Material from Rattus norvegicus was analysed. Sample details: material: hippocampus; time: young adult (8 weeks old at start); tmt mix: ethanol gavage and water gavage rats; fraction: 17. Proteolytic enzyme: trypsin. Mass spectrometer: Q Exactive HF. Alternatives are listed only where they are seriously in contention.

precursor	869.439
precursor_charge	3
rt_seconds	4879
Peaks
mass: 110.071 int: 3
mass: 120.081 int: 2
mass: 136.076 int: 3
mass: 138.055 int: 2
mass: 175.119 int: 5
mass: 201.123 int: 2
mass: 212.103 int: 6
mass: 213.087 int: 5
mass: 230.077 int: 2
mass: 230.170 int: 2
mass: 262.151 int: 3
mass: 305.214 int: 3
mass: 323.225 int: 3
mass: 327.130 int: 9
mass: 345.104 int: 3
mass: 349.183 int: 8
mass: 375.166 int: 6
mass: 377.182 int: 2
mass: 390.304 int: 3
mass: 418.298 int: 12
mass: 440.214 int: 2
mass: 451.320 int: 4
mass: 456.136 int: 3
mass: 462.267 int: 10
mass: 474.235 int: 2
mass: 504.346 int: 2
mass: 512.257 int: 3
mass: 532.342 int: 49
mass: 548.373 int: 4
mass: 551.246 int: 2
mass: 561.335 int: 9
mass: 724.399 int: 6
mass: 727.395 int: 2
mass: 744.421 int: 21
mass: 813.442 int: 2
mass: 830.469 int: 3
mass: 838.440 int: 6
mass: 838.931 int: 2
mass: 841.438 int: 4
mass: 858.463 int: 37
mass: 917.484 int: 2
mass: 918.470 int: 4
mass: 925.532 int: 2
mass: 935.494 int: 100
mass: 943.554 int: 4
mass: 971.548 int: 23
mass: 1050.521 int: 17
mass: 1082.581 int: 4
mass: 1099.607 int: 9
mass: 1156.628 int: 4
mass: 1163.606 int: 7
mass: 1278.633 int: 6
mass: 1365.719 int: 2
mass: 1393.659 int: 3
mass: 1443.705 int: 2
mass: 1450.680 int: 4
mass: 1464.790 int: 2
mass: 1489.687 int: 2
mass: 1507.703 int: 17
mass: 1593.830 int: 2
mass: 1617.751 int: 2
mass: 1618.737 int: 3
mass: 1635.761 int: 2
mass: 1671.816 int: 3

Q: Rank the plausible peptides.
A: (+304.21)-LNPDNLQGGDDLDPNYVLSSR
Match probability: 0.99
Also possible: none in contention

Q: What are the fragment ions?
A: immonium Y (136.076), y1 (175.119), int LS (201.123), int NP (212.103), int PD (213.087), int DN (230.077), y2 (262.151), cleaved tag (305.214), int NPD (327.130), int GGDD (345.104), y3 (349.183), int PNY (375.166), int NYV (377.182), a1 (390.304), b1 (418.298), int PDNL (440.214), y4 (462.267), int PNYV (474.235), a2 (504.346), b2 (532.342), y5 (561.335), y6 (724.399), b4-NH3 (727.395), b4 (744.421), a5 (830.469), y7 (838.440), b5-NH3 (841.438), b5 (858.463), y8-H2O (917.484), y8-NH3 (918.470), y8 (935.494), a6 (943.554), b6 (971.548), y9 (1050.521), b7-NH3 (1082.581), b7 (1099.607), b8 (1156.628), y10 (1163.606), y11 (1278.633), y12 (1393.659), b11 (1443.705), y13 (1450.680), y14-H2O (1489.687), y14 (1507.703), y15-H2O (1617.751), y15-NH3 (1618.737), y15 (1635.761), b13 (1671.816)

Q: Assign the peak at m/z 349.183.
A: m/z 349.183 is identified as y3, representing the last 3 residues (SSR), charge 1+.

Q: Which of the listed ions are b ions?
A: b1, b2, b4, b5, b6, b7, b8, b11 and b13.

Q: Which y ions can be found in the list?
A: y1, y2, y3, y4, y5, y6, y7, y8, y9, y10, y11, y12, y13, y14 and y15.